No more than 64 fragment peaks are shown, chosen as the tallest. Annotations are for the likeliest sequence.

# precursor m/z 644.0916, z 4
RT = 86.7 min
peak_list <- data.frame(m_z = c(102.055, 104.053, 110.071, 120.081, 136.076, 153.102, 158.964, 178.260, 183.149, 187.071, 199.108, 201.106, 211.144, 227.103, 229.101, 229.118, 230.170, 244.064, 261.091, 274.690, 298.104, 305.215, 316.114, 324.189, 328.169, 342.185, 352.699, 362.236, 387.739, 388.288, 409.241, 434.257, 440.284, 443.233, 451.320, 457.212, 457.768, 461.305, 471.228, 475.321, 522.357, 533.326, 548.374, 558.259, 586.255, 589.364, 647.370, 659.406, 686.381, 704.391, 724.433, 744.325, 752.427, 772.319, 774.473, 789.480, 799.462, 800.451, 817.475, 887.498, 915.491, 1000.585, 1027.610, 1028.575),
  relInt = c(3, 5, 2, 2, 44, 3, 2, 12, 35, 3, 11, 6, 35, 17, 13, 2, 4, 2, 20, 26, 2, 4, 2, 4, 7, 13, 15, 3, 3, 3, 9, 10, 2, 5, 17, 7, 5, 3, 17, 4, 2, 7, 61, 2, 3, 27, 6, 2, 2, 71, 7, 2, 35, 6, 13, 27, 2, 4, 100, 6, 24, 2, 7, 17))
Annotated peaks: Imm-E at 102.055, Imm-M at 104.053, Imm-Y at 136.076, y2++ at 274.690, internal EEG-H2O at 298.104, whole tag at 305.215, internal EEG at 316.114, internal PMV at 328.169, internal LPM at 342.185, b1 at 362.236, y4++ at 387.739, y1 at 451.320, internal PMVE at 457.212, b2 at 475.321, y2 at 548.374, internal PMVEE at 586.255, b3 at 589.364, y3-H2O at 659.406, a4 at 724.433, b4 at 752.427, y4 at 774.473, a5 at 887.498, b5 at 915.491, a6 at 1000.585, b6 at 1028.575
Shortlist:
#1 (+304.21)-GLNYYLPMVEEGEPEPK(+304.21), 0.99
Chemical formula: C105[13C]14H183N21[15N]4O35S | Theoretical neutral mass: 2572.3380 Da | Error: -0.3 ppm | Explained intensity: 41% | Backbone bonds with an ion: 9 of 16 | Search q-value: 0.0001 | Source protein: Spectrin alpha chain, erythrocytic 1 (Spta1, P08032) | Taxon: Mus musculus

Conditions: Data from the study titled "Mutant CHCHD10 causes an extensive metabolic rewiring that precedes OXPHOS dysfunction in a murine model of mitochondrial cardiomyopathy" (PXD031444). Taxon: Mus musculus. Protease: trypsin. Which instrument and fragmentation? Orbitrap Fusion Lumos and HCD.